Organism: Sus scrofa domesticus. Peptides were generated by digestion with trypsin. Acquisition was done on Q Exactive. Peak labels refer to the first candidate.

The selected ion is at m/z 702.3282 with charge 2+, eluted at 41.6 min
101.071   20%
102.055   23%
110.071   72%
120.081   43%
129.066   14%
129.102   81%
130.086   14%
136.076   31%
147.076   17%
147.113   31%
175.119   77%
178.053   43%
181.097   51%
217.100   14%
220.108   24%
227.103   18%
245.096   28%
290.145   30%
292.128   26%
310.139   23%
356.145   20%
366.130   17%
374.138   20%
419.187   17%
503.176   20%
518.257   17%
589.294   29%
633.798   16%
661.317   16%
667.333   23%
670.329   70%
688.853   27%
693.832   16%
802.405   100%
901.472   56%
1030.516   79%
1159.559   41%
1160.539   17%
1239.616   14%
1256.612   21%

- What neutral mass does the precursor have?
  Neutral mass: 1402.642 Da; formula: (m/z − 1.00728) × 2.

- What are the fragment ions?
  175.119 (y1 +R); 290.145 (y2 +D); 419.187 (y3 +E); 518.257 (y4 +V); 589.294 (y5 +A); 802.405 (y7 +VN); 901.472 (y8 +V); 1030.516 (y9 +E); 1159.559 (y10 +E); 1256.612 (y11 +P); 245.096 (b2 +M(+15.99)P); 374.138 (b3 +E); 503.176 (b4 +E); 181.097 (b2-CH4SO); 310.139 (b3-CH4SO); 217.100 (a2); 670.329 (parent-CH4SO²⁺); 227.103 (internal PE); 356.145 (internal PEE); 102.055 (Imm-E)

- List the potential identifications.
  M(+15.99)PEEVVNAVEDR
Confidence: high

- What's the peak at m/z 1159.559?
  The signal at m/z 1159.559 is annotated y10: the last 10 residues (EEVVNAVEDR), charge 1+.

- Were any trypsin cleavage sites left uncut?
  It has none.

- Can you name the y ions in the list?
  y1, y2, y3, y4, y5, y7, y8, y9, y10 and y11.

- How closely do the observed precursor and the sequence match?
  Calculated m/z 702.3272 implies an error of +1.4 ppm.